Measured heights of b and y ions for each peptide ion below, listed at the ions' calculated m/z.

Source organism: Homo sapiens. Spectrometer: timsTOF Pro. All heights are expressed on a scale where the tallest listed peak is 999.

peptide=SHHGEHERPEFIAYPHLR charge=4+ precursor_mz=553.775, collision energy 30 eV
225.098	248	b2
288.203	282	y2
362.157	584	b3
419.179	300	b4
425.262	412	y3
485.716	592	b8²⁺
522.315	999	y4
548.221	159	b5
598.763	323	b10²⁺
621.835	196	y10²⁺
672.297	796	b11²⁺
685.378	300	y5
728.839	496	b12²⁺
756.415	258	y6
764.358	308	b13²⁺
764.407	185	y12²⁺
814.323	243	b7
832.936	263	y13²⁺
869.499	149	y7
894.416	256	b15²⁺
925.968	180	y15²⁺
1016.568	94	y8
1067.477	146	b9
1343.588	123	b11

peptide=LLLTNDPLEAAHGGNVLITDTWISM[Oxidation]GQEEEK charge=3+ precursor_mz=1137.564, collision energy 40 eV
405.198	999	y3
719.321	879	y6
808.426	109	b16²⁺
953.388	717	y8
1066.472	434	y9
1252.551	413	y10

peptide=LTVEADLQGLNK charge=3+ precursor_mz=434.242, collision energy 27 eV
431.261	902	y4
443.250	882	b4
514.287	650	b5
559.320	805	y5
629.314	737	b6
672.404	485	y6
742.398	281	b7
858.468	999	y8
987.511	204	y9

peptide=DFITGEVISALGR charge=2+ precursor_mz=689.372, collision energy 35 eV
416.262	601	y4
477.234	431	b4
503.294	783	y5
616.378	579	y6
663.298	954	b6
715.446	818	y7
844.489	738	y8
901.510	931	y9
1002.558	999	y10
1115.642	102	y11

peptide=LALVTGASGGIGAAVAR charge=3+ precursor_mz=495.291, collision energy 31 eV
298.213	666	b3
487.299	135	y5
544.296	391	y13²⁺
544.320	999	y6
555.350	756	b6
626.387	340	b7
657.404	461	y7
714.426	608	y8
771.447	557	y9
827.462	525	b10
858.479	570	y10
929.516	628	y11
986.538	570	y12

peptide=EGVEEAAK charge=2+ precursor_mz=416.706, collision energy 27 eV
286.140	776	b3
289.187	733	y3
418.230	999	y4
547.272	468	y5
646.341	733	y6
703.362	436	y7

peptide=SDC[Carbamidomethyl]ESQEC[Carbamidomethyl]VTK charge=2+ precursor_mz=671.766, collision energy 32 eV
363.097	914	b3
492.139	935	b4
507.260	723	y4
636.302	659	y5
764.361	882	y6
851.393	468	y7
980.435	999	y8
1095.372	521	b9
1140.466	531	y9
1255.493	489	y10

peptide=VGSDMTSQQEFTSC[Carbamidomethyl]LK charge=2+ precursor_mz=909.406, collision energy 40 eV
359.156	368	b4
420.228	999	y3
507.260	575	y4
591.244	242	b6
608.307	277	y5
755.376	255	y6
806.335	402	b8
884.418	459	y7
934.393	303	b9
1012.477	337	y8
1063.436	246	b10
1140.535	363	y9
1210.505	298	b11
1227.567	199	y10
1328.615	251	y11

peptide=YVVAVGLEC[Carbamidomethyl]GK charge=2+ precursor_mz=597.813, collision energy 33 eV
263.139	999	b2
362.207	448	b3
493.208	727	y4
606.292	500	y5
663.313	551	y6
762.381	588	y7
833.419	646	y8
932.487	977	y9

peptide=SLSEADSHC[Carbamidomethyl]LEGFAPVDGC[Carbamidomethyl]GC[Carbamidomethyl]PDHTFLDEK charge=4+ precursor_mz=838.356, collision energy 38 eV
391.182	606	y3
488.235	889	b5
504.266	503	y4
615.259	881	b11²⁺
643.770	889	b12²⁺
739.806	850	y12²⁺
752.383	708	y6
825.830	999	y14²⁺
923.890	850	y16²⁺
959.409	535	y17²⁺
1061.454	692	y19²⁺
1101.521	322	y9
1125.975	920	y20²⁺
1261.552	71	y10
1286.532	393	b12
1650.652	299	y14